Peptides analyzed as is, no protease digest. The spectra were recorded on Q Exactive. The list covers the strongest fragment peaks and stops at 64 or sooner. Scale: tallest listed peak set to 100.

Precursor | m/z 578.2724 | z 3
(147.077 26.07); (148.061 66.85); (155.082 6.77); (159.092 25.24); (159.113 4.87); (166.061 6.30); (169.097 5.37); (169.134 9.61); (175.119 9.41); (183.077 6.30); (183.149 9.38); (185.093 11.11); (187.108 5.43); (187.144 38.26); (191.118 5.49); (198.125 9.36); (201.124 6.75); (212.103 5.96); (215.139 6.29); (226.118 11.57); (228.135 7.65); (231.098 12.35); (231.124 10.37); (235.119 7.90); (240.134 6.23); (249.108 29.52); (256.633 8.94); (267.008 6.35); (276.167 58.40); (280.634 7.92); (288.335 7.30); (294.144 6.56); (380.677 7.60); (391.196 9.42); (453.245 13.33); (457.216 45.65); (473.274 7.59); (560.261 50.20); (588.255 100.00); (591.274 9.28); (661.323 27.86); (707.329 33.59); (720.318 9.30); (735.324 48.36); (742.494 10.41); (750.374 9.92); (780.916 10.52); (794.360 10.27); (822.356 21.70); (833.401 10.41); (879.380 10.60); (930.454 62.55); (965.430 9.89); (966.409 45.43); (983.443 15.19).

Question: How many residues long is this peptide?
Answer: Residues: 15.

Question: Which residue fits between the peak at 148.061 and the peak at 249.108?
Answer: For a gap of 101.047, the match is threonine (T), with residue mass 101.048.

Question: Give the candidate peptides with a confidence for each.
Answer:
#1 ARDNMFSGSKINYTE, near certain, 99%

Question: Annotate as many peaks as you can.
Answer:
148.06	y1
228.14	int. IN
231.10	y2-H2O
249.11	y2
391.20	int. INY
457.22	b4
560.26	a5
588.26	b5
661.32	b12²⁺
707.33	a6
735.32	b6
750.37	y6-NH3
794.36	a7
822.36	b7
879.38	b8
966.41	b9

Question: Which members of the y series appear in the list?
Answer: y1 and y2.

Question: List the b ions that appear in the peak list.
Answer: b4, b5, b6, b7, b8, b9 and b12.

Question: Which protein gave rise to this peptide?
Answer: Glucose-6-phosphate isomerase (Gpi, P06745, Mus musculus), residues 80 to 94; it is shared, with other genes numbering 1.